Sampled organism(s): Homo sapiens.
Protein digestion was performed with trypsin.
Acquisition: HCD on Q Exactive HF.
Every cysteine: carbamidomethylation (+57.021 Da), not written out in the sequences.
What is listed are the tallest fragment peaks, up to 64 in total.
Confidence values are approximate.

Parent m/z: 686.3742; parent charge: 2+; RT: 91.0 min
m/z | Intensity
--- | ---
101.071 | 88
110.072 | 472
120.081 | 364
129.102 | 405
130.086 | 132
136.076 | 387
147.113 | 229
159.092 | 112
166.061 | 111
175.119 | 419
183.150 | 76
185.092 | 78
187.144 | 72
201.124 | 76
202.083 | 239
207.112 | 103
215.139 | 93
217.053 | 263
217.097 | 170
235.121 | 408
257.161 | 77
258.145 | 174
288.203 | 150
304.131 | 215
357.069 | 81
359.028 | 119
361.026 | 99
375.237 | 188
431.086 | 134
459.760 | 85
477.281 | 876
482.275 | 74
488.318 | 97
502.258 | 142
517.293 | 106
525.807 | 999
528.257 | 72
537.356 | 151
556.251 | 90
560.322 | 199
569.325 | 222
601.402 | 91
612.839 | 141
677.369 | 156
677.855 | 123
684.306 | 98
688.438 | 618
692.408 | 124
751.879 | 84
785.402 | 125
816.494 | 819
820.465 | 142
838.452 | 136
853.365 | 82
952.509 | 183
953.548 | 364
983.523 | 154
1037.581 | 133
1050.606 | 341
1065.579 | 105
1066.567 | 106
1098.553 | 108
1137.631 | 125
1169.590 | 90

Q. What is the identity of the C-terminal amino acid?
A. Arginine (R).

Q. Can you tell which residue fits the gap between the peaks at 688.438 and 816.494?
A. The interval measures 128.056 and matches glutamine (Q), residue mass 128.059.

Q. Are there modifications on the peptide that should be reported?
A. No, there is none to report.

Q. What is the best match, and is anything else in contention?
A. FSSPHQSLLSIR, confident, 99%

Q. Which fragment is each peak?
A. y9(2+) at 525.807, y8(2+) at 477.281, y7 at 816.494, y6 at 688.438, imm H at 110.072, y1 at 175.119, internal PH at 235.121, y8 at 953.548, imm F at 120.081, y9 at 1050.606, y10(2+) at 569.325, b3-H2O at 304.131, y10-H2O(2+) at 560.322, y3 at 375.237, b2-H2O at 217.097, precursor-H2O(2+) at 677.369, y2 at 288.203, y11(2+) at 612.839, y10 at 1137.631, precursor-NH3(2+) at 677.855, y9-NH3(2+) at 517.293, a2 at 207.112, b6 at 684.306, y4 at 488.318, y5 at 601.402, b5 at 556.251, imm Q at 101.071, internal SP at 185.092, internal SL at 201.124, a5 at 528.257

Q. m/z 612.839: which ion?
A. The signal at m/z 612.839 corresponds to y11(2+), namely the last 11 residues (SSPHQSLLSIR), charge 2+.

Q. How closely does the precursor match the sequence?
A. Compared with the calculated m/z (686.3726), the error amounts to +2.3 ppm.

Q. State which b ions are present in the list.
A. b5 and b6.

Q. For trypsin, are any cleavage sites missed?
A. No missed sites.